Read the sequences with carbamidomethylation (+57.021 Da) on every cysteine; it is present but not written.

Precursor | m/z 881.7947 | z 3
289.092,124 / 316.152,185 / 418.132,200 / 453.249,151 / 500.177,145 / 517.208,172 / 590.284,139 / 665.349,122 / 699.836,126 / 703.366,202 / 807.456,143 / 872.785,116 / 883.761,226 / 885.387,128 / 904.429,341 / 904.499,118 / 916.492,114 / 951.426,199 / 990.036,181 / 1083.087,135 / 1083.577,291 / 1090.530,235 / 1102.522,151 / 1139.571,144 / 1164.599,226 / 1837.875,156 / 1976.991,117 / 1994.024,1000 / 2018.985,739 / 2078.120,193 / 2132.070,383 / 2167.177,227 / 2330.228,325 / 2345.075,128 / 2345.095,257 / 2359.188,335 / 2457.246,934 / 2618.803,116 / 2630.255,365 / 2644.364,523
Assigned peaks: y11 1139.571, y19 2078.120, y20^2 1083.087, y21^2 1164.599, y22 2457.246, b3 316.152
Peptide call: SVEYSTVVRPICLPDATHVFPAGK 60%; another sequence or form 40%
Observed mass: 2642.362 Da

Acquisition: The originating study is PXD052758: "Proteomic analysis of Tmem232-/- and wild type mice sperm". The sample derives from Mus musculus. Experimental condition: material: sperm from caudal epididymis; time: 8 weeks old; multiplexed genotypes: Tmem232 knockout and wild type. Protease for the digest: trypsin. The mass spectrometer used for acquisition was timsTOF Pro. The software merged each recognised isotope cluster into one peak at charge 1.